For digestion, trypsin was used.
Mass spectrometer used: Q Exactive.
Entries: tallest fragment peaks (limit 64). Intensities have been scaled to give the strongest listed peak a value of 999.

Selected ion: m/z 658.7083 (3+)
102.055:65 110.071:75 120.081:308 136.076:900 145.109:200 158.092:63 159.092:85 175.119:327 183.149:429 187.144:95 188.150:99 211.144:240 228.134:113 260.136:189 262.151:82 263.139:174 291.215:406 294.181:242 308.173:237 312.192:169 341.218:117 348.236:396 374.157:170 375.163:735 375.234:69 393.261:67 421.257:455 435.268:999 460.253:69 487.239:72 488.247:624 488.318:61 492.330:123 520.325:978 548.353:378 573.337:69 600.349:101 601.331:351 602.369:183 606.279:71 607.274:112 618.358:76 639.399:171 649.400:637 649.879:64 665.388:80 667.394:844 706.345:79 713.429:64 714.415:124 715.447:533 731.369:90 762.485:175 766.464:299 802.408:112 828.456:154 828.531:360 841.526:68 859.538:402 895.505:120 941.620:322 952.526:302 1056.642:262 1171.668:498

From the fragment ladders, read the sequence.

With m/z 658.7083 and charge 3+, the precursor has a neutral mass of 1973.103 Da.

y fragments, read from the C-terminus, starting with one water and one proton (19.018):
y1 291.215: +272.197 = K(+144.10)
y2 348.236: +57.021 = G
y3 435.268: +87.032 = S
y4 548.353: +113.085 = L/I
y5 649.400: +101.047 = T
y6 762.485: +113.085 = L/I
y7 859.538: +97.053 = P
Last y -> MH+ (whole peptide): 1114.57 = unidentified residues

The b-ion series, read from the N-terminus, with a start of 1.007 (one proton):
b1 308.173: +307.166 = Y with the terminal +144.10
b2 421.257: +113.084 = L/I
b3 520.325: +99.068 = V
b4 667.394: +147.069 = F
b5 766.464: +99.070 = V
b6 895.505: +129.041 = E
b7 952.526: +57.021 = G

b 952.526 plus y 859.538 differs from the neutral mass plus two protons by 163.05 = Y

(+144.10)-YIVFVEGYPLTISGK(+144.10) matches; calculated mass 1973.112 Da. The steps do not tell L from I, so the letters chosen there are not shown by the ladders.

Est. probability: 0.99
Fragment assignments: Imm-E = 102.055; Imm-F = 120.081; Imm-Y = 136.076; whole tag = 145.109; int PL-CO = 183.149; int PL = 211.144; y_1 = 291.215; int PLT-H2O = 294.181; b_1 = 308.173; int PLT = 312.192; y_2 = 348.236; a_2 = 393.261; b_2 = 421.257; y_3 = 435.268; a_3 = 492.330; b_3 = 520.325; y_4 = 548.353; a_4 = 639.399; y_5 = 649.400; b_4 = 667.394; y_6 = 762.485; b_5 = 766.464; y_7-H2O = 841.526; y_7 = 859.538; b_6 = 895.505; b_7 = 952.526